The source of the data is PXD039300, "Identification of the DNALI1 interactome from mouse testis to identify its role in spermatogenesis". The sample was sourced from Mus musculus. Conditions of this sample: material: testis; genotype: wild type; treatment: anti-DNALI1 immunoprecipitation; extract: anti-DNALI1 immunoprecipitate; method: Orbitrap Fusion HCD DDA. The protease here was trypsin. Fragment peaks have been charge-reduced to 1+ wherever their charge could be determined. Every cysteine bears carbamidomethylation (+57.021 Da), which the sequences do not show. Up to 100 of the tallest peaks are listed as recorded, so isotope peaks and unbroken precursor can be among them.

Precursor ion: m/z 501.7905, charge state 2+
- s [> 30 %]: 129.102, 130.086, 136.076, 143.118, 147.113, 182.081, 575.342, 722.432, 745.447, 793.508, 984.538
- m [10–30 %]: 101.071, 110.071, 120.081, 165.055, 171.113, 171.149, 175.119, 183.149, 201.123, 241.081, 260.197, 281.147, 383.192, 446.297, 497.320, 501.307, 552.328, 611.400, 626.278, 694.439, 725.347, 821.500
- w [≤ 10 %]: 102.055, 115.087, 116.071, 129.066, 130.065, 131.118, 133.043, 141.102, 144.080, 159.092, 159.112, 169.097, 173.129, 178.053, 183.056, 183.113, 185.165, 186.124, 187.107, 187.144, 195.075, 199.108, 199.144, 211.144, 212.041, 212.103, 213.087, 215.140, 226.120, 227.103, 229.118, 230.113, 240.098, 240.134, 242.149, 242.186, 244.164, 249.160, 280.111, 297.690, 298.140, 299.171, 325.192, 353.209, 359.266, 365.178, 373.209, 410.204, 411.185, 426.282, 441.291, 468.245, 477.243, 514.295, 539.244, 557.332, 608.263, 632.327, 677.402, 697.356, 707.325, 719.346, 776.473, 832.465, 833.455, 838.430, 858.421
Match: GLVRAPQVY [confident]
Calculated monoisotopic mass: 1001.5658 Da
Error: +0.6 ppm
Observed mass: 1001.566 Da
Stretches of unproven order: G1-L2, V3-R4
Peak identities:
y1 +Y 182.081
y2 +V 281.147
y7 832.465
b2 +GL 171.113
b4 +VR 426.282
b5 +A 497.320
b5^2 249.160
b6^2 +P 297.690
b7 +Q 722.432
b8 +V 821.500
b7-NH3^2 353.209
a2 143.118
a3 242.186
a7 694.439
a8 793.508
imm. Q 101.071
imm. Y 136.076